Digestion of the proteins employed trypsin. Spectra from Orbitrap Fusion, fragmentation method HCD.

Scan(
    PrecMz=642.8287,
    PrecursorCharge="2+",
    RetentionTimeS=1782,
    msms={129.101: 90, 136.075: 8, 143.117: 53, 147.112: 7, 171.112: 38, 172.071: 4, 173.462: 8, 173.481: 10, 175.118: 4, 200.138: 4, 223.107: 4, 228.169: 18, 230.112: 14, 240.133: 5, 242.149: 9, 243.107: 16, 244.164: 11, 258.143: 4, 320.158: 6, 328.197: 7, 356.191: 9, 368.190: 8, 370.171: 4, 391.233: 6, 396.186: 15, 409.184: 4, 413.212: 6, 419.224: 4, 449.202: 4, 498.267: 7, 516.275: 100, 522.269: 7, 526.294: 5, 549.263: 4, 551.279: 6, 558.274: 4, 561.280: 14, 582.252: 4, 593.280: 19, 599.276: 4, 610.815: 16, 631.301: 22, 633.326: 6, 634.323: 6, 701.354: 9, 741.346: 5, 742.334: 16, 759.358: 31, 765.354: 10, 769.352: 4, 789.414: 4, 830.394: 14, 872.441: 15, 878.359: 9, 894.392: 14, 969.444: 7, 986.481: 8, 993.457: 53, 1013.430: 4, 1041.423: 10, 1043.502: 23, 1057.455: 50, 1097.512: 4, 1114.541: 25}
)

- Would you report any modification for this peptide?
  No reportable modification.

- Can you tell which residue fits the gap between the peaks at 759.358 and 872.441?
  Delta = 113.083; match: leucine or isoleucine (L/I) (residue mass 113.084).

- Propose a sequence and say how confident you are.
  AVAGNIQDPGSQK [99%]

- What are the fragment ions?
  147.112 (y1) | 419.224 (y4) | 516.275 (y5) | 631.301 (y6) | 759.358 (y7) | 872.441 (y8) | 986.481 (y9) | 1043.502 (y10) | 1114.541 (y11) | 171.112 (b2) | 242.149 (b3) | 413.212 (b5) | 526.294 (b6) | 129.101 (y1-H2O) | 258.143 (y2-NH3) | 498.267 (y5-H2O) | 741.346 (y7-H2O) | 742.334 (y7-NH3) | 1097.512 (y11-NH3) | 549.263 (y11-NH3 2+) | 396.186 (b5-NH3) | 993.457 (b11-NH3) | 143.117 (a2) | 172.071 (GN internal) | 243.107 (AGN internal) | 356.191 (NIQ internal) | 370.171 (PGSQ internal)

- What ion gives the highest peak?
  m/z 516.275 is identified as y5, representing the last 5 residues (PGSQK), charge 1+.

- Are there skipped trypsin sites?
  No missed cleavages.

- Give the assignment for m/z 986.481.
  The signal at m/z 986.481 is annotated y9: the last 9 residues (NIQDPGSQK), charge 1+.

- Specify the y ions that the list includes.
  y1, y4, y5, y6, y7, y8, y9, y10 and y11.